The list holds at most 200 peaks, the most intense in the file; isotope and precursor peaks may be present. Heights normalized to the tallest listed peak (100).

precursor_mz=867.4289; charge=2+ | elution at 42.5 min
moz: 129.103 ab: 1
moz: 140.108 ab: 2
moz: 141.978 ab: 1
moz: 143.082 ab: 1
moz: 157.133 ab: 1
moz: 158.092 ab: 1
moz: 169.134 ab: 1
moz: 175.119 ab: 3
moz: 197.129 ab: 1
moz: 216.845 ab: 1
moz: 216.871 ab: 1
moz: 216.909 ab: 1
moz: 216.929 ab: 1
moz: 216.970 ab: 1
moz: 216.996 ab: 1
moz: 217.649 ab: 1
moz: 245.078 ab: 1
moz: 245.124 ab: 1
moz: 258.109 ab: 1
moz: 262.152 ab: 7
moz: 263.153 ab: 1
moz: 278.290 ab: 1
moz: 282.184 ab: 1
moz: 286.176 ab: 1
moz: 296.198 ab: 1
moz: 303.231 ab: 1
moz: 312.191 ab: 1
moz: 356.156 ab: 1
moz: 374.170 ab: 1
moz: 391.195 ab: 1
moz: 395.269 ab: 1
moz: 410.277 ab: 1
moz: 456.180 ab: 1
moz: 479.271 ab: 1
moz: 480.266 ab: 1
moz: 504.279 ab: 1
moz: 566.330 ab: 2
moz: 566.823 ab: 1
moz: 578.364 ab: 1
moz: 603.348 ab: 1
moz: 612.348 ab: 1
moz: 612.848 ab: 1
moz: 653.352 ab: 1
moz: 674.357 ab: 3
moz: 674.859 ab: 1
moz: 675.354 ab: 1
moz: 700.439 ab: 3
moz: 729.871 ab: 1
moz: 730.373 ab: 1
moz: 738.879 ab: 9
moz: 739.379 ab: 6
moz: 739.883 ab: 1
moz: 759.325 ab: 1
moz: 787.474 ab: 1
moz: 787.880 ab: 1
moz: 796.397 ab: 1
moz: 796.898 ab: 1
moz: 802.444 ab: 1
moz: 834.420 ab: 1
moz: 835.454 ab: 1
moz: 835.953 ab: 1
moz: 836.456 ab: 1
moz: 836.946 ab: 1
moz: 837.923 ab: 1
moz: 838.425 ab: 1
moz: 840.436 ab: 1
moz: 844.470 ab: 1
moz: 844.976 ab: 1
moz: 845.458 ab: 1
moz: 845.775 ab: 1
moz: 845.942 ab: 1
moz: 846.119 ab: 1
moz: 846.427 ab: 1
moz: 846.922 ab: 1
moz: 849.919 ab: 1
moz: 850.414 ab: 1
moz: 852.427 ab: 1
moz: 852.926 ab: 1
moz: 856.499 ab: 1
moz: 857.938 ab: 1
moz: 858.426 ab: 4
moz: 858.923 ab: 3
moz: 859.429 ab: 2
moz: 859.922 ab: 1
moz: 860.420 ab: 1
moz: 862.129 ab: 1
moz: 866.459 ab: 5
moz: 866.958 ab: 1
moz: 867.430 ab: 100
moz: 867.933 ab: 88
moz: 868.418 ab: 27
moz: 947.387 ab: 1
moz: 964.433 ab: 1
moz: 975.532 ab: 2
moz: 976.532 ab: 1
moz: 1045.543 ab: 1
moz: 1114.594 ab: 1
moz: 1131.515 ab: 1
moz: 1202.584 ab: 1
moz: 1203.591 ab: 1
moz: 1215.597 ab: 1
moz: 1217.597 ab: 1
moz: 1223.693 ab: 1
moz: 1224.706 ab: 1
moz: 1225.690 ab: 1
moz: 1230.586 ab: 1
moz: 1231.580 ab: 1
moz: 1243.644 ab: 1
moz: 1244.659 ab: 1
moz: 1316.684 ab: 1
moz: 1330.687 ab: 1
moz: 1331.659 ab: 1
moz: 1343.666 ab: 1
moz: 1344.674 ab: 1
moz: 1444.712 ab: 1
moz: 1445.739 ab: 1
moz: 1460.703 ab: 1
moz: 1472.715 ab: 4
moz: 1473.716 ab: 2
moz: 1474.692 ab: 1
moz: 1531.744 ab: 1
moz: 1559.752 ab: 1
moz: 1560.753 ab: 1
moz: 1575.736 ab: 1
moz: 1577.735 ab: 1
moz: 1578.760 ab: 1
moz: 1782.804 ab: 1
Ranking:
- AADESERGMK[Propionyl]VIESR (90%)
Molecular formula: C70H120N22O27S
Monoisotopic mass: 1732.8414 Da
Error: +1.1 ppm
Share of listed intensity explained: 77%
Bond coverage: 10 of 14
From protein: Tropomyosin alpha-1 chain (TPM1, P09493)
Measured neutral mass: 1732.843 Da
Residues the ladder does not order: S5-R7, G8-M9
Annotation: [(175.119, "y1"), (262.152, "y2"), (391.195, "y3"), (504.279, "y4"), (603.348, "y5"), (787.474, "y6"), (975.532, "y8"), (674.357, "y11++"), (738.879, "y12++"), (796.397, "y13++"), (143.082, "b2"), (258.109, "b3"), (759.325, "b7"), (947.387, "b9"), (1131.515, "b10"), (1230.586, "b11"), (1343.666, "b12"), (1472.715, "b13"), (1559.752, "b14"), (158.092, "y1-NH3"), (245.124, "y2-NH3"), (374.170, "y3-NH3"), (1243.644, "y10-NH3"), (1330.687, "y11-NH3"), (729.871, "y12-H2O++"), (787.880, "y13-NH3++"), (1202.584, "a11"), (1444.712, "a13"), (1531.744, "a14"), (858.426, "p-H2O++"), (867.430, "p++"), (245.078, "int. DE"), (263.153, "y2 M+1"), (674.859, "y11++ M+1"), (730.373, "y12-H2O++ M+1"), (739.379, "y12++ M+1"), (739.883, "y12++ M+2"), (796.898, "y13++ M+1"), (858.923, "p-H2O++ M+1"), (859.429, "p-H2O++ M+2"), (867.933, "p++ M+1"), (976.532, "y8 M+1"), (1203.591, "a11 M+1"), (1231.580, "b11 M+1"), (1344.674, "b12 M+1"), (1473.716, "b13 M+1"), (1560.753, "b14 M+1")]

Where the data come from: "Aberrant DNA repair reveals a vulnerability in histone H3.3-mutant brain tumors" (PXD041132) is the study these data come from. Sample source (organism): Homo sapiens. Sample conditions: strain: U2OS; material: cells (histone gel bands from total extract). The proteins had been digested by trypsin. The spectra come from Q Exactive HF, and fragmentation was by HCD.